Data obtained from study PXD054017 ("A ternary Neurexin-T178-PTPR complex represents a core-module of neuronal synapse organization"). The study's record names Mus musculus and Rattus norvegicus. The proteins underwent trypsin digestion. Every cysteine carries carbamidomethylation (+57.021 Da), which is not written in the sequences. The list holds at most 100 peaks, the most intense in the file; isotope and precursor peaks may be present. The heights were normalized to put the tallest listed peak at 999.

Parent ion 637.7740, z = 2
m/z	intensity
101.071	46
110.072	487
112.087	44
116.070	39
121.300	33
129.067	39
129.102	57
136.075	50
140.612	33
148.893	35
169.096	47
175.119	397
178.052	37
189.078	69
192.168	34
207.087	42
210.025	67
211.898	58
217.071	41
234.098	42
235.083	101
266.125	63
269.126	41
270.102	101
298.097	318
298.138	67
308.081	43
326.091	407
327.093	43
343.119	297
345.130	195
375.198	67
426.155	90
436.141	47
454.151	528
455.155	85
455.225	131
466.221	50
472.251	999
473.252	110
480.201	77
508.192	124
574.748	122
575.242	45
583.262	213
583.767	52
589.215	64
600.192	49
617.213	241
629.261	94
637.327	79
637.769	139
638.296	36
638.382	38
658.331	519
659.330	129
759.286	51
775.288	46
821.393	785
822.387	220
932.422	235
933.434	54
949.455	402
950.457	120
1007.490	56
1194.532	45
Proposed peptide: [Formyl]-CHQYWPAER
Chance of being right: 90%
Chemical formula: C56H75N17O16S; Intensity explained: 73%; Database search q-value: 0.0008; Order not shown by the fragments: C1-H2, A7-E8
Fragment annotation:
ion	m/z
Imm-Q	101.071
Imm-H	110.072
Imm-R-NH3	112.087
Imm-Y	136.075
int. PA	169.096
y1	175.119
int. HQ	266.125
a2	298.097
int. PAE	298.138
b2-H2O	308.081
b2	326.091
b2 13C	327.093
y3	375.198
a3	426.155
b3-H2O	436.141
b3	454.151
b3 13C	455.155
y4-NH3	455.225
y7-H2O++	466.221
y4	472.251
y4 13C	473.252
a4	589.215
b4-NH3	600.192
b4	617.213
parent-NH3++	629.261
parent++	637.769
y5	658.331
y5 13C	659.330
y6	821.393
y7-NH3	932.422
y7-NH3 13C	933.434
y7	949.455
y7 13C	950.457